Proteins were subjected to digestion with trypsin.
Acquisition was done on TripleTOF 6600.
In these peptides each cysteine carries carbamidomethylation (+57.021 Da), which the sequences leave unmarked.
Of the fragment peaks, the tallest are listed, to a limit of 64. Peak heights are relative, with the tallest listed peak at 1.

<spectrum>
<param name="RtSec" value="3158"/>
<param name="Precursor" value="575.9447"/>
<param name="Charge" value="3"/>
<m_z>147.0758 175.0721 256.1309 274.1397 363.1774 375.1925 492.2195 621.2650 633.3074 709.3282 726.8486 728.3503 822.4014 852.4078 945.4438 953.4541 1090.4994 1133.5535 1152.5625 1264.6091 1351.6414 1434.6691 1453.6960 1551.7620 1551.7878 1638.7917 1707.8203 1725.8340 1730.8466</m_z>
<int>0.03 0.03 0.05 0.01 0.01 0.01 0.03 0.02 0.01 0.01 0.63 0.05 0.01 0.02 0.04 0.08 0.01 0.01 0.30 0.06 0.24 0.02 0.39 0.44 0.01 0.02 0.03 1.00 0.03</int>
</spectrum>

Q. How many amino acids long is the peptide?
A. 16 amino acid residues.

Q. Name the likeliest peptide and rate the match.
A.
1. SSVTSYRGPGLEEGMR 0.99

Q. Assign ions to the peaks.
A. y3 = 363.1774, y4 = 492.2195, y5 = 621.2650, y9 = 945.4438, y11 = 1264.6091, y12 = 1351.6414, y13²⁺ = 726.8486, y14 = 1551.7620, y15 = 1638.7917, b2 = 175.0721, b3 = 274.1397, y13-H2O = 1434.6691, b3-H2O = 256.1309, a2 = 147.0758

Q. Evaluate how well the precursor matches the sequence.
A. From the calculated m/z, 575.9457, an error of -1.7 ppm follows.

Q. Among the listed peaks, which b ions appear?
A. b2 and b3.

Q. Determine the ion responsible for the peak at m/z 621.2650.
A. For m/z 621.2650, the assignment is y5: the last 5 residues (EEGMR), charge 1+.

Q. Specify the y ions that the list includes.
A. y3, y4, y5, y9, y11, y12, y13, y14 and y15.